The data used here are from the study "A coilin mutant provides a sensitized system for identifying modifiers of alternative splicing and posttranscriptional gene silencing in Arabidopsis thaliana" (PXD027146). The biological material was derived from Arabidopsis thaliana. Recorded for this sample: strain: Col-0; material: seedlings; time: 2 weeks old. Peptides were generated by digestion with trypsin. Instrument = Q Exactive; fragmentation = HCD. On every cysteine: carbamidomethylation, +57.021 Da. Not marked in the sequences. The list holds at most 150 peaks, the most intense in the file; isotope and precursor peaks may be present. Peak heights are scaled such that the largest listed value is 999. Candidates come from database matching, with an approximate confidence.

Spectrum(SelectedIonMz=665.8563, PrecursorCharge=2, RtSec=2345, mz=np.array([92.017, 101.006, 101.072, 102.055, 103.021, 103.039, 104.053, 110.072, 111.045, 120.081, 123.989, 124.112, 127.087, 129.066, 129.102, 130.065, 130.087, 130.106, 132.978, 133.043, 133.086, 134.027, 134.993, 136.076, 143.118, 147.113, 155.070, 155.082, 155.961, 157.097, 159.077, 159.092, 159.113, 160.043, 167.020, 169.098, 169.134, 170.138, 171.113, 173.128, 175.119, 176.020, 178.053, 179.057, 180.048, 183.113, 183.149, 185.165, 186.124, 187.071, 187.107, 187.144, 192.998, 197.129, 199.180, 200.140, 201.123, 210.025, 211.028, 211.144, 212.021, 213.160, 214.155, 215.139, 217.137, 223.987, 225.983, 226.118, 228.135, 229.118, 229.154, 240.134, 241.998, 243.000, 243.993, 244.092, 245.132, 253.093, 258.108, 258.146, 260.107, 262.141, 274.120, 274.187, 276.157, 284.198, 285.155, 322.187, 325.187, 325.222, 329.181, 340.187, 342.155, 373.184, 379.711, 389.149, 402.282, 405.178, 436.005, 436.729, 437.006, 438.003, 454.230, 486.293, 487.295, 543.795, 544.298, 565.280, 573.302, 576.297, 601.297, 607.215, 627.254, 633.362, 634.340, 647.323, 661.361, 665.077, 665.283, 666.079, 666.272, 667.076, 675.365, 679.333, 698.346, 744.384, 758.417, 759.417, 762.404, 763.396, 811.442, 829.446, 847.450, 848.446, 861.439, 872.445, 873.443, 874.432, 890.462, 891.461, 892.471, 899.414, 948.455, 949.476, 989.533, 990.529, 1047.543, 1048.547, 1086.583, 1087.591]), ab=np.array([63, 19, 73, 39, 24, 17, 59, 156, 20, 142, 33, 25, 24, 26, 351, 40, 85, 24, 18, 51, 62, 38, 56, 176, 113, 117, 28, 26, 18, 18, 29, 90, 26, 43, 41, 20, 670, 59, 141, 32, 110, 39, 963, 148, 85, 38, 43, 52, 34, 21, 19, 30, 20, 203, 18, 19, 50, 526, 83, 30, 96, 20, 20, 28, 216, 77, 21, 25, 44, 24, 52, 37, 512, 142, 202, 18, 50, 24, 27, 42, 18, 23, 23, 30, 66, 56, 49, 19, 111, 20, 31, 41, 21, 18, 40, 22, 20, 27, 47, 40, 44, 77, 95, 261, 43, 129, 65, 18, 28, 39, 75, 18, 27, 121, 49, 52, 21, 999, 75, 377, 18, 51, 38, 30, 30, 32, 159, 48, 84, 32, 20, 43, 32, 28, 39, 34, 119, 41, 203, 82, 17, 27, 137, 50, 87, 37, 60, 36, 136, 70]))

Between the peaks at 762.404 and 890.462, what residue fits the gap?
The gap equals 128.058 and corresponds to glutamine (Q), which has a residue mass of 128.059.

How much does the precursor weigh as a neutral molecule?
Subtract 1.00728 from the m/z and multiply the result by 2: 1329.698 Da.

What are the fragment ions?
{"101.072": "Imm-Q", "102.055": "Imm-E", "104.053": "Imm-M", "120.081": "Imm-F", "129.102": "y1-H2O", "130.087": "y1-NH3", "130.106": "y1-H2O 13C", "147.113": "y1", "217.137": "a2", "245.132": "b2", "258.146": "y2-H2O", "276.157": "y2", "325.187": "internal PVQ", "340.187": "internal PIE", "405.178": "internal QEF", "436.729": "y7-H2O 2+", "454.230": "internal PVQE", "486.293": "y4", "487.295": "y4 13C", "543.795": "y9 2+", "544.298": "y9 2+ 13C", "601.297": "internal PVQEF", "633.362": "y5", "762.404": "y6", "872.445": "y7-H2O", "873.443": "y7-NH3", "890.462": "y7", "891.461": "y7 13C", "892.471": "y7 13C2", "989.533": "y8", "990.529": "y8 13C", "1086.583": "y9", "1087.591": "y9 13C"}

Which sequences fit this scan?
LMPVQEFPIEK (0.99)

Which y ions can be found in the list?
y1, y2, y4, y5, y6, y7, y8 and y9.